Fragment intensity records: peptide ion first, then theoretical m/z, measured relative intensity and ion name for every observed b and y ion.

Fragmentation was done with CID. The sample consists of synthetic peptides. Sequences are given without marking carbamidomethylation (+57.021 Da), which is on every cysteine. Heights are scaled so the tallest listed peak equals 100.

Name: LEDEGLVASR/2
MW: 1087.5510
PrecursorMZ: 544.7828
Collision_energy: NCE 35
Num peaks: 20
175.119 10 y(1)
243.134 25 b(2)
262.151 14 y(2)
273.174 1 y(5)^2
301.685 3 y(6)^2
333.188 39 y(3)
358.161 12 b(3)
366.206 2 y(7)^2
423.719 3 y(8)^2
432.257 47 y(4)
487.203 27 b(4)
488.241 13 y(9)^2
602.362 38 y(6)
657.309 19 b(6)
731.405 21 y(7)
756.377 22 b(7)
827.415 10 b(8)
846.432 100 y(8)
914.447 5 b(9)
975.474 6 y(9)

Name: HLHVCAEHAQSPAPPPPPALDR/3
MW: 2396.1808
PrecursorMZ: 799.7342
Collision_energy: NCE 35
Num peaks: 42
251.150 4 b(2)
334.690 5 y(6)^2
383.216 12 y(7)^2
431.743 6 y(8)^2
480.269 86 y(9)^2
487.278 2 b(4)
492.727 4 b(8)^2
528.246 4 b(9)^2
564.314 5 y(11)^2
571.320 5 y(5)
592.275 17 b(10)^2
607.830 3 y(12)^2
635.791 32 b(11)^2
647.308 1 b(5)
668.373 7 y(6)
671.859 2 y(13)^2
684.317 5 b(12)^2
707.378 4 y(14)^2
718.345 2 b(6)
719.836 100 b(13)^2
765.425 15 y(7)
768.362 19 b(14)^2
775.907 4 y(15)^2
816.889 4 b(15)^2
847.388 3 b(7)
862.478 20 y(8)
865.415 3 b(16)^2
875.947 2 y(17)^2
955.963 9 y(18)^2
959.531 62 y(9)
984.447 4 b(8)
1005.497 9 y(19)^2
1030.568 5 y(10)
1055.484 4 b(9)
1074.026 43 y(20)^2
1112.042 5 b(21)^2
1127.621 27 y(11)
1130.568 2 y(21)^2
1183.542 4 b(10)
1214.653 10 y(12)
1270.575 9 b(11)
1438.664 22 b(13)

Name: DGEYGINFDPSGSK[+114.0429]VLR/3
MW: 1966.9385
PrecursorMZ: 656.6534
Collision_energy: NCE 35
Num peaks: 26
288.203 2 y(2)
302.098 23 b(3)
358.724 1 y(5)^2
387.271 5 y(3)
430.751 2 y(7)^2
465.162 15 b(4)
479.277 63 y(8)^2
522.183 7 b(5)
536.791 28 y(9)^2
610.325 25 y(10)^2
629.409 3 y(4)
635.267 21 b(6)
667.347 36 y(11)^2
716.441 2 y(5)
723.889 36 y(12)^2
749.310 3 b(7)
752.399 75 y(13)^2
773.463 4 y(6)
833.931 100 y(14)^2
860.495 3 y(7)
896.378 4 b(8)
897.421 2 b(16)^2
898.452 4 y(15)^2
957.548 19 y(8)
1011.405 10 b(9)
1072.575 5 y(9)

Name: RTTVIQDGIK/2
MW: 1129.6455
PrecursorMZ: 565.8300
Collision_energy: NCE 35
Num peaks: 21
258.156 2 b(2)
260.197 3 y(2)
286.182 3 b(5)^2
317.218 64 y(3)
350.211 1 b(6)^2
359.204 2 b(3)
407.725 3 b(7)^2
432.245 11 y(4)
436.235 8 b(8)^2
458.272 10 b(4)
487.779 2 y(9)^2
560.304 1 y(5)
571.356 12 b(5)
673.388 6 y(6)
699.415 18 b(6)
772.456 1 y(7)
814.442 100 b(7)
871.463 37 b(8)
873.504 4 y(8)
974.552 7 y(9)
984.547 50 b(9)

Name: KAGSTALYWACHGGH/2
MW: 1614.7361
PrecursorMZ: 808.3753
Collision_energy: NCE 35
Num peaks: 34
270.120 10 y(3)
344.193 2 b(4)
407.179 17 y(4)
412.666 4 y(7)^2
445.241 3 b(5)
494.198 1 y(8)^2
516.278 9 b(6)
550.740 4 y(9)^2
567.209 23 y(5)
586.259 3 y(10)^2
629.362 32 b(7)
636.783 3 y(11)^2
638.246 55 y(6)
673.819 4 b(12)^2
680.299 4 y(12)^2
702.330 8 b(13)^2
708.809 27 y(13)^2
730.841 37 b(14)^2
744.328 44 y(14)^2
792.425 43 b(8)
824.326 76 y(7)
978.504 32 b(9)
987.389 100 y(8)
1049.542 23 b(10)
1100.473 43 y(9)
1171.510 25 y(10)
1209.572 16 b(11)
1272.558 13 y(11)
1346.631 23 b(12)
1359.590 4 y(12)
1403.652 10 b(13)
1416.611 9 y(13)
1460.674 21 b(14)
1487.648 7 y(14)

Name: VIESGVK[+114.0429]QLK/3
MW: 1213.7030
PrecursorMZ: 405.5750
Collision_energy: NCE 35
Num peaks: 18
147.113 4 y(1)
213.160 25 b(2)
260.197 4 y(2)
315.700 16 y(4)^2
342.202 3 b(3)
365.235 3 y(5)^2
388.255 7 y(3)
393.745 9 y(6)^2
429.234 2 b(4)
437.261 16 y(7)^2
478.264 1 b(8)^2
486.256 6 b(5)
501.783 100 y(8)^2
534.806 2 b(9)^2
558.325 32 y(9)^2
585.324 5 b(6)
630.393 12 y(4)
786.483 2 y(6)

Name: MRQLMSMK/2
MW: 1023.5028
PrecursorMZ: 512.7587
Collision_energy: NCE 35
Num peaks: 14
278.153 12 y(2)
288.149 6 b(2)
330.670 6 b(5)^2
365.185 15 y(3)
374.186 4 b(6)^2
416.207 4 b(3)
439.706 6 b(7)^2
496.226 17 y(4)
529.292 6 b(4)
609.310 2 y(5)
660.332 27 b(5)
737.368 6 y(6)
747.364 100 b(6)
878.405 42 b(7)

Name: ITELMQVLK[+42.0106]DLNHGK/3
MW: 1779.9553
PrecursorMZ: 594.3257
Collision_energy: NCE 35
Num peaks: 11
215.139 5 b(2)
344.182 1 b(3)
457.266 1 b(4)
533.306 1 y(9)^2
568.320 2 y(5)
588.306 4 b(5)
662.856 14 y(11)^2
683.347 2 y(6)
719.398 11 y(12)^2
783.919 100 y(13)^2
834.443 45 y(14)^2

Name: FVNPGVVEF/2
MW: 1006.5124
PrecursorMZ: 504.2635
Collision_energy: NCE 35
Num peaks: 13
166.086 39 y(1)
247.144 5 b(2)
295.129 9 y(2)
361.187 26 b(3)
394.197 85 y(3)
458.240 13 b(4)
493.266 4 y(4)
515.261 2 b(5)
614.330 100 b(6)
647.340 40 y(6)
713.398 20 b(7)
761.383 1 y(7)
842.441 69 b(8)

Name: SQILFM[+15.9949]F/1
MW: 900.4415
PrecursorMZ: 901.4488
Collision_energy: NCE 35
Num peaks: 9
313.122 12 y(2)
329.182 8 b(3)
442.266 9 b(4)
460.190 47 y(3)
573.274 31 y(4)
589.334 56 b(5)
686.358 39 y(5)
736.370 100 b(6)
814.417 3 y(6)

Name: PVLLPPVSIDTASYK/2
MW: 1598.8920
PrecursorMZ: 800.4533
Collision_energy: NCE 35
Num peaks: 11
310.176 15 y(2)
423.297 18 b(4)
520.349 1 b(5)
569.293 1 y(5)
589.309 14 y(11)^2
716.471 1 b(7)
884.436 1 y(8)
1080.557 4 y(10)
1177.610 100 y(11)
1290.694 5 y(12)
1403.778 4 y(13)

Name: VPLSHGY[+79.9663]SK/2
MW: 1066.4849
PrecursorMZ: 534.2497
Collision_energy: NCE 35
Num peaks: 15
197.128 3 b(2)
234.145 2 y(2)
310.213 2 b(3)
336.131 3 y(5)^2
379.647 3 y(6)^2
397.245 3 b(4)
436.189 11 y(7)^2
477.174 2 y(3)
484.716 100 y(8)^2
671.255 10 y(5)
758.287 17 y(6)
834.355 4 b(7)
871.371 12 y(7)
921.387 2 b(8)
968.424 3 y(8)

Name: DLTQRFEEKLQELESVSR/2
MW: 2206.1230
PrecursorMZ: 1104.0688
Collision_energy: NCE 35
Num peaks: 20
448.251 45 y(4)
614.326 18 b(5)
690.378 55 y(6)
819.421 18 y(7)
875.460 18 y(14)^2
890.437 64 b(7)
939.489 9 y(15)^2
947.479 27 y(8)
990.013 27 y(16)^2
1017.013 18 b(17)^2
1019.479 73 b(8)
1060.563 36 y(9)
1147.574 18 b(9)
1188.658 100 y(10)
1317.701 64 y(11)
1388.717 9 b(11)
1446.743 18 y(12)
1517.759 36 b(12)
1593.812 36 y(13)
1759.886 27 b(14)

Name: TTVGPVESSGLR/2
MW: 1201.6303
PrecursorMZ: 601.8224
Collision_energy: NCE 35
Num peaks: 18
175.119 2 y(1)
203.103 4 b(2)
302.171 2 b(3)
345.224 3 y(3)
359.193 8 b(4)
422.730 21 y(8)^2
432.257 3 y(4)
451.241 15 y(9)^2
500.775 100 y(10)^2
519.289 14 y(5)
551.299 2 y(11)^2
555.314 2 b(6)
648.331 13 y(6)
684.356 3 b(7)
747.400 2 y(7)
844.452 45 y(8)
901.474 60 y(9)
1000.542 16 y(10)